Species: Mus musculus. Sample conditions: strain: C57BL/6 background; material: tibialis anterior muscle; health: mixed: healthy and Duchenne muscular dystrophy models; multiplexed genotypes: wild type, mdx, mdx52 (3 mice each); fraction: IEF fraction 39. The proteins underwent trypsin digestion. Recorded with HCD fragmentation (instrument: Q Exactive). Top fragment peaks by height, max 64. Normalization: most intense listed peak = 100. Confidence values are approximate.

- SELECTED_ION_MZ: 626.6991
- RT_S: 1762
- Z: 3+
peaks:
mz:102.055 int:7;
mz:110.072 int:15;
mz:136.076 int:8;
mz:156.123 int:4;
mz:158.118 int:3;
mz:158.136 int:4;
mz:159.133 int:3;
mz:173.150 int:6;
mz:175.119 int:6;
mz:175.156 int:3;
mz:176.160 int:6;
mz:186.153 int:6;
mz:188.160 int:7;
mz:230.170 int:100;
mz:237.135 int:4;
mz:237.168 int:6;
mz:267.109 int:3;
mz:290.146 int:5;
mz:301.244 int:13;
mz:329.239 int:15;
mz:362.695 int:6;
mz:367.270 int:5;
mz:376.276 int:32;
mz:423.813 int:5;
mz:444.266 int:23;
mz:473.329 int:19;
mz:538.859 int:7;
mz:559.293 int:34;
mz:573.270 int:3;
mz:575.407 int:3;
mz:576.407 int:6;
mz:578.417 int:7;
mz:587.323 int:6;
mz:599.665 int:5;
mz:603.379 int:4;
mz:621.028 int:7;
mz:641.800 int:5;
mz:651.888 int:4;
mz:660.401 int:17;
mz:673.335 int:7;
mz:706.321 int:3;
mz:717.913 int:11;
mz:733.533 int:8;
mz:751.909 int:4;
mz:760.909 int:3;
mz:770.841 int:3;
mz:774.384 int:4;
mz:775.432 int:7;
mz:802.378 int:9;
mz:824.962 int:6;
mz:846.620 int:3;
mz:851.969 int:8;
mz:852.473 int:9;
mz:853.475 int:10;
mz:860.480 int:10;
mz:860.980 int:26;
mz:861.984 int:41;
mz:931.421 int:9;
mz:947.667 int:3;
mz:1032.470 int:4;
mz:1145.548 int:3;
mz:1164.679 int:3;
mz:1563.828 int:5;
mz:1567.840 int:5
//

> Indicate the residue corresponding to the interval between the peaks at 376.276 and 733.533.
Subtraction gives 357.257, which matches the residue mass of lysine (K) with a TMT 6/10/11-plex tag (357.258).

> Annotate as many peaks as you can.
cleaved tag (230.170), b3 (559.293), y1 (376.276), b2 (444.266), y7(2+) (660.401), b1 (329.239), a1 (301.244), y8(2+) (717.913), b5 (802.378), b6 (931.421), y2 (733.533), y5(2+) (538.859), b4 (673.335), immonium E (102.055), y9(2+) (775.432), precursor-17(3+) (621.028), y3(2+) (423.813), y2(2+) (367.270), b9(2+) (751.909), y6(2+) (603.379), b7 (1032.470), y7-17(2+) (651.888), a5 (774.384), y4 (947.667), b8 (1145.548), y3 (846.620)

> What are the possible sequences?
(tmt)-VDDNEETIK(tmt)K(tmt)
Certainty: 99%

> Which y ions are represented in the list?
y1, y2, y3, y4, y5, y6, y7, y8 and y9.

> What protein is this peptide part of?
Adenylate kinase isoenzyme 1 (Ak1, Q9R0Y5), residues 139 to 148.